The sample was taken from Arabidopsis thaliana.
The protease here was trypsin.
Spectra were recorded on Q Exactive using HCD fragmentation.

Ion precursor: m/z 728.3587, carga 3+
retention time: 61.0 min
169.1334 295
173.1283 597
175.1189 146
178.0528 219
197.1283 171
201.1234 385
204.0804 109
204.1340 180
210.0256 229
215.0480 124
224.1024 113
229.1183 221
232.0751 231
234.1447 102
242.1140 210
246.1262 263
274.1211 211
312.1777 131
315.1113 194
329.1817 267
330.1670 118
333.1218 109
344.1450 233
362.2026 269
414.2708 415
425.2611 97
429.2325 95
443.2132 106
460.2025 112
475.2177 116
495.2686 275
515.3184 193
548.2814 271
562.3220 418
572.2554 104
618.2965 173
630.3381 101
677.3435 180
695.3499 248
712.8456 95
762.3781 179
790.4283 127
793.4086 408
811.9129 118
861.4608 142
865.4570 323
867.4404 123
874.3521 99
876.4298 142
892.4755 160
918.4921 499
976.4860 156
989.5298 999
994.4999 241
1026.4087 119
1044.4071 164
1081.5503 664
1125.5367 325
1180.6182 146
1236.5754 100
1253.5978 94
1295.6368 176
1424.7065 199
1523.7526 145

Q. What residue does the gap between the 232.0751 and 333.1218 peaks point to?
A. Between the peaks lies a gap of 101.0467, matching threonine (T), for which the residue mass is 101.0477.

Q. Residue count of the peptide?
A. Its length is 19 residues.

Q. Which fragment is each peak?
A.
y(1): 175.1189
y(2): 312.1777
y(3): 425.2611
y(4): 562.3220
y(5): 677.3435
y(6): 790.4283
y(7): 861.4608
y(8): 918.4921
y(9): 1081.5503
y(10): 1180.6182
y(11): 1295.6368
y(12): 1424.7065
y(12)^2: 712.8456
y(13): 1523.7526
y(13)^2: 762.3781
y(14)^2: 811.9129
y(15)^2: 876.4298
y(17)^2: 976.4860
b(2): 232.0751
b(3): 333.1218
y(5)-H2O^2: 330.1670
y(15)-H2O^2: 867.4404
b(3)-H2O: 315.1113
a(2): 204.0804
internal-VED: 344.1450
internal-TVEV: 429.2325
internal-VVED: 443.2132

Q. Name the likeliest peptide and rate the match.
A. AC[Carbamidomethyl]TVEVVEDVYGAIDHIHR - 99%

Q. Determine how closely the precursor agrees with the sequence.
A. m/z (calc) = 728.3565; error = +3.0 ppm.

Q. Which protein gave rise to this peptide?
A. Delta-1-pyrroline-5-carboxylate synthase A (P5CSA, P54887), residues 601 to 619; number of other genes with the same peptide: 3.